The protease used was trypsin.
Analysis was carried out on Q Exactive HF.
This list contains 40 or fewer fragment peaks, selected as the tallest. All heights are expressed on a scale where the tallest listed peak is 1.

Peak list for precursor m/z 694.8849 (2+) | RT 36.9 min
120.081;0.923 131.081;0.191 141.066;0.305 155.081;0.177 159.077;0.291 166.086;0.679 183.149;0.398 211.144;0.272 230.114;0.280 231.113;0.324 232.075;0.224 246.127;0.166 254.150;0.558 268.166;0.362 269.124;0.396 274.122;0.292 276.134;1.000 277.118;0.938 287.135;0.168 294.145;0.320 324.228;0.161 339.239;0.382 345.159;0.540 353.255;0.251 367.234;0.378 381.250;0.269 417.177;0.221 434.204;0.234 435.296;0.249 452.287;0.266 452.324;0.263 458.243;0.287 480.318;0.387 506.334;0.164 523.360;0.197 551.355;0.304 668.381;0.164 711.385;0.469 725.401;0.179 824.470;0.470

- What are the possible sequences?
  VGPLLAC(cam)IIGTQF [confident, 99%]

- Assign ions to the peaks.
  y1 (166.086) | y2 (294.145) | b3 (254.150) | b4 (367.234) | b5 (480.318) | b6 (551.355) | b7 (711.385) | b8 (824.470) | y2-H2O (276.134) | y2-NH3 (277.118) | y4-H2O (434.204) | a4 (339.239) | a5 (452.324) | a6 (523.360) | int(GT-CO) (131.081) | int(GT-H2O) (141.066) | int(GP) (155.081) | int(GT) (159.077) | int(PL-CO) (183.149) | int(PL) (211.144) | int(TQ) (230.114) | int(AC(cam)) (232.075) | int(C(cam)I-CO) (246.127) | int(GPL) (268.166) | int(GTQ-H2O) (269.124) | int(C(cam)I) (274.122) | int(GTQ) (287.135) | int(PLL) (324.228) | int(LAC(cam)) (345.159) | int(GPLL) (381.250) | int(LLAC(cam)) (458.243) | int(PLLAC(cam)I) (668.381) | Imm-F (120.081)

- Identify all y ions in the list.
  y1 and y2.

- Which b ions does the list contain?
  b3, b4, b5, b6, b7 and b8.

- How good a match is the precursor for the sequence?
  The calculated m/z comes out at 694.8840, for an error of +1.4 ppm.

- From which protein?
  Myeloperoxidase (MPO, P05164), residues 657 to 669.